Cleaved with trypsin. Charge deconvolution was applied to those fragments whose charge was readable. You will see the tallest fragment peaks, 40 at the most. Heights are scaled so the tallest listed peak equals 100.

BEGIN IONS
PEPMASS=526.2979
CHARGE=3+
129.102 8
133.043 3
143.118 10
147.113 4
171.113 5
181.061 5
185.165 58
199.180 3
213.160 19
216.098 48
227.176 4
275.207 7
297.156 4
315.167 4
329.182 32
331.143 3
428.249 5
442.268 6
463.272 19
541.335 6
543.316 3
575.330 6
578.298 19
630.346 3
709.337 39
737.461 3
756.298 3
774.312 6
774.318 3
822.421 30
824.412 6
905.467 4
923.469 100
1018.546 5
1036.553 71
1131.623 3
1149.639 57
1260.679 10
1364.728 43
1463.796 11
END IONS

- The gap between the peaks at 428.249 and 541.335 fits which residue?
  The step is 113.086; leucine or isoleucine (L/I) has residue mass 113.084 and matches it.

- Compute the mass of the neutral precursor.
  1575.872 Da, the result of (m/z minus 1.00728) times 3.

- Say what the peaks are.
  y1 +K: 147.113
y2 +K: 275.207
y4 +GM: 463.272
y5 +D: 578.298
y6 +M: 709.337
y7 +L: 822.421
y8 +T: 923.469
y9 +L: 1036.553
y10 +L: 1149.639
y12 +SQ: 1364.728
y13 +V: 1463.796
b2 +IV: 213.160
b4 +SQ: 428.249
b5 +L: 541.335
y1-18: 129.102
y8-18: 905.467
y9-18: 1018.546
y10-18: 1131.623
y11-17: 1260.679
y11-18^2+: 630.346
b7-18: 737.461
a2: 185.165
internal-LL-28: 199.180
internal-SQ: 216.098
internal-LL: 227.176
internal-VSQ-18: 297.156
internal-VSQ: 315.167
internal-SQL: 329.182
internal-SQLL: 442.268

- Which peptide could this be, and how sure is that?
  IVSQLLTLMDGMKK
Posterior probability: 0.99

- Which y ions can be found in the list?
  y1, y2, y4, y5, y6, y7, y8, y9, y10, y12 and y13.

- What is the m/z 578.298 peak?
  The ion y5 accounts for m/z 578.298: the last 5 residues (DGMKK), charge 1+.